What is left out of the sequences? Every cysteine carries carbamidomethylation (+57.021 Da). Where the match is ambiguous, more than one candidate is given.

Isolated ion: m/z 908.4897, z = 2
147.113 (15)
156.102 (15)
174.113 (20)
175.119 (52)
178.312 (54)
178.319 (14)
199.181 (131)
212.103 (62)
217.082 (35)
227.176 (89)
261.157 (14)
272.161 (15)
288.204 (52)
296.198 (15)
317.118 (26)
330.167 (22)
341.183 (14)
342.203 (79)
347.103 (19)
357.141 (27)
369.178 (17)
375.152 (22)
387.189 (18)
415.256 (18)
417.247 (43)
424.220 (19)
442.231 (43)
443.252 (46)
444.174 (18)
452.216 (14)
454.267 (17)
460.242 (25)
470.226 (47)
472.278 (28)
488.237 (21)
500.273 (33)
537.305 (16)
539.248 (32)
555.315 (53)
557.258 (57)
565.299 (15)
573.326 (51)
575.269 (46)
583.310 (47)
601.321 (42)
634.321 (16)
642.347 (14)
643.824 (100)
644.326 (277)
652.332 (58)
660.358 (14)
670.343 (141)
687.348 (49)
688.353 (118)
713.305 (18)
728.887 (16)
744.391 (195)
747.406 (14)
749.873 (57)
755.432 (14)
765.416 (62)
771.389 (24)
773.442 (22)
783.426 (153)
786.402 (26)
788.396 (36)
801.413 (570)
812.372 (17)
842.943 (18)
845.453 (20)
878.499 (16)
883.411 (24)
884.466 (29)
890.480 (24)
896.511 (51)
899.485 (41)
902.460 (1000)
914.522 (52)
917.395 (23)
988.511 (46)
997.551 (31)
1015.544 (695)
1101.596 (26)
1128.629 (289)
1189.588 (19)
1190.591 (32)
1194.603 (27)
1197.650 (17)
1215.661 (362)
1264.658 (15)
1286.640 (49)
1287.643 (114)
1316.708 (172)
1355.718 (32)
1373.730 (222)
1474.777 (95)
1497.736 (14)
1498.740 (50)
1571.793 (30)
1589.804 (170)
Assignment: ILDTGTSLITGPTEEIR (99%)
Modifications: none
Molecular formula: C78H134N20O29
Calculated mass: 1814.9626 Da
Precursor mass error: +1.3 ppm
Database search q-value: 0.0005
Source protein: Napsin-A (NAPSA, O96009)
Location: 281-297
Organism: Homo sapiens
Observed mass: 1814.965 Da
Peptide ends: one end was not made by the enzyme
Fragment annotation: 175.12 -> y(1), 288.20 -> y(2), 417.25 -> y(3), 744.39 -> y(6), 801.41 -> y(7), 902.46 -> y(8), 1015.54 -> y(9), 1128.63 -> y(10), 1215.66 -> y(11), 1316.71 -> y(12), 1373.73 -> y(13), 1474.78 -> y(14), 1589.80 -> y(15), 227.18 -> b(2), 342.20 -> b(3), 443.25 -> b(4), 500.27 -> b(5), 601.32 -> b(6), 688.35 -> b(7), 914.52 -> b(9), 1197.65 -> y(11)-H2O, 1355.72 -> y(13)-H2O, 728.89 -> y(14)-H2O 2+, 1571.79 -> y(15)-H2O, 786.40 -> y(15)-H2O 2+, 842.94 -> y(16)-H2O 2+, 583.31 -> b(6)-H2O, 670.34 -> b(7)-H2O, 783.43 -> b(8)-H2O, 896.51 -> b(9)-H2O, 997.55 -> b(10)-H2O, 199.18 -> a(2), 415.26 -> a(4), 472.28 -> a(5), 573.33 -> a(6), 660.36 -> a(7), 899.49 -> precursor-H2O 2+, 217.08 -> DT internal, 272.16 -> ITG internal, 330.17 -> LDT internal, 375.15 -> DTGT internal, 387.19 -> LDTG internal

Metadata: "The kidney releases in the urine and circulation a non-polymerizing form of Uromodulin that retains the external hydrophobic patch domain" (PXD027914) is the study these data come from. Sample: Homo sapiens. Experimental condition: method: Orbitrap Fusion Lumos, trypsin digest, EThcD. The digestion used trypsin. Fragmentation technique: HCD.